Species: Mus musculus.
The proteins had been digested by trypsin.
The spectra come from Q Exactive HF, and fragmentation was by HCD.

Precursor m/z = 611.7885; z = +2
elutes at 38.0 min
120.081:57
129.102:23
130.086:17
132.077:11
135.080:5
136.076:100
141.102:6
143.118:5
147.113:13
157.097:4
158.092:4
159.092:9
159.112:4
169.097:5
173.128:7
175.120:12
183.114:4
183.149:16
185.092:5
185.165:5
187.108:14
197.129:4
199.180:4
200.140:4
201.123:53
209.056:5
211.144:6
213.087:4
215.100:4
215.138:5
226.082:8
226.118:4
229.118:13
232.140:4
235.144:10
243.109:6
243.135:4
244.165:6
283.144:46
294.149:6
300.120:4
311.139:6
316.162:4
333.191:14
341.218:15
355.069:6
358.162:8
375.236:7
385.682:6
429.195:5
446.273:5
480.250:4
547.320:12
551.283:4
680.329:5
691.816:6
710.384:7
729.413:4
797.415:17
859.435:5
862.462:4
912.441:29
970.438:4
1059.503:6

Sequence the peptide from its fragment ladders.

Taking the precursor at m/z 611.7885 with its charge of 2+, we get a neutral mass of 1221.562 Da.

Stepping through the y ions from the C-terminus, beginning from water plus a proton (19.018):
y1 175.120: +156.102 = R
y2 232.140: +57.020 = G
y3 333.191: +101.051 = T
y4 446.273: +113.082 = L/I
y5 547.320: +101.047 = T
y6 710.384: +163.064 = Y
y7 797.415: +87.031 = S
y8 912.441: +115.026 = tentatively D
y9 1059.503: +147.062 = F
Intact peptide (MH+) less the final y ion: 163.07 = Y

These singly charged ions give only part of the sequence: YF[115.026 Da]SYTLTGR. Leu and Ile weigh the same, so both are written L.

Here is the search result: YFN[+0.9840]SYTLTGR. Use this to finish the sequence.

115.026: N[+0.9840], 115.027 by calculation
Total: 1221.567 Da calculated, 1221.562 Da from the precursor.

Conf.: almost certain, 99%
Ions assigned:
y(1): 175.120
y(2): 232.140
y(3): 333.191
y(4): 446.273
y(5): 547.320
y(6): 710.384
y(7): 797.415
y(8): 912.441
y(9): 1059.503
b(2): 311.139
y(1)-NH3: 158.092
y(3)-NH3: 316.162
a(2): 283.144
internal TL-H2O: 197.129
internal TL: 215.138
imm. F: 120.081
imm. Y: 136.076